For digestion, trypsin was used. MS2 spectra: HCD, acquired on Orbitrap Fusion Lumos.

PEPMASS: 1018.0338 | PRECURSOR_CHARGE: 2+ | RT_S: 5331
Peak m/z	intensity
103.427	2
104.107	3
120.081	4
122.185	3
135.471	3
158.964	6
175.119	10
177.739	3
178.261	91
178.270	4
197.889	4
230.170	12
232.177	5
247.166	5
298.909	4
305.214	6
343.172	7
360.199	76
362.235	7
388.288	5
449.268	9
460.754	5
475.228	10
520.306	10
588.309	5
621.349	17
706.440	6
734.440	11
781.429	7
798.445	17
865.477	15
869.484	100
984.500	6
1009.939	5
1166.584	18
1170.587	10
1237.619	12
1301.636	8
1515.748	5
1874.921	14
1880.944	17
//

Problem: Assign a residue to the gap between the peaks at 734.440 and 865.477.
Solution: The two peaks differ by 131.037; this matches methionine (M), residue mass 131.040.

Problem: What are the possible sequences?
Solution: (+304.21)-GSATLMWDAPLLDGGAR [99%]

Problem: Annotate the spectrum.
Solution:
mz,ion
175.119,y1
305.214,tag ion
343.172,y4-NH3
360.199,y4
362.235,b1
449.268,b2
475.228,y5
520.306,b3
588.309,y6
621.349,b4
706.440,a5
734.440,b5
798.445,y8
865.477,b6
869.484,y9
1166.584,b8
1170.587,y11
1237.619,b9
1301.636,y12
1515.748,y14